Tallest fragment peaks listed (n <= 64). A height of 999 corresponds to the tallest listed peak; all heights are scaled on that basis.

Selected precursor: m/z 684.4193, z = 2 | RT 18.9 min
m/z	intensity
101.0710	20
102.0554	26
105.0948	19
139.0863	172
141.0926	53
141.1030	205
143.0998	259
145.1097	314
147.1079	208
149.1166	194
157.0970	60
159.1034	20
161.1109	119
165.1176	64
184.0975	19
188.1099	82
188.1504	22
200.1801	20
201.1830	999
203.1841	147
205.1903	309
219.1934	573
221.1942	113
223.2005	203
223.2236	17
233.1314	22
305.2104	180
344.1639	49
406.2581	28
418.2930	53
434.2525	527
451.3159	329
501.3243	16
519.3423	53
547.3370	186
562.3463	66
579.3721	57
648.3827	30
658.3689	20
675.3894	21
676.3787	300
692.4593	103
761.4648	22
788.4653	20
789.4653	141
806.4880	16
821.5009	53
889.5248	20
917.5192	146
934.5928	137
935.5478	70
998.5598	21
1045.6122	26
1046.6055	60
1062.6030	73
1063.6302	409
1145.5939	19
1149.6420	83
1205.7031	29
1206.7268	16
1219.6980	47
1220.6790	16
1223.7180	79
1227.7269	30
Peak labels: 451.3159: y1 +K[iTRAQ8plex], 579.3721: y3 +GA, 692.4593: y4 +L, 821.5009: y5 +E, 418.2930: b1 +[iTRAQ8plex]-L, 547.3370: b2 +E, 676.3787: b3 +E, 789.4653: b4 +L, 917.5192: b6 +GA, 562.3463: y3-NH3, 658.3689: b3-H2O, 519.3423: a2, 648.3827: a3, 761.4648: a4, 889.5248: a6, 102.0554: imm. E, 305.2104: tag ion
Hits:
  [iTRAQ8plex]-LEELGAK[iTRAQ8plex] | 0.90
Chemical formula: C47[13C]14H106N14[15N]2O18; Precursor error: -3.0 ppm; Precursor neutral mass: 1366.824 Da

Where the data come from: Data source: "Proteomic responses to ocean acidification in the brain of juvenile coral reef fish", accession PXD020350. Organism of origin: Acanthochromis polyacanthus. Recorded for this sample: material: whole brain; time: juvenile, 5 weeks old; extract: protein, tryptic peptides, SCX fractionated; mixed channels: control and elevated CO2 (short-term, long-term, inter-generational) for sensitive and tolerant parental phenotypes. The proteins had been digested by trypsin. Spectra from Q Exactive HF.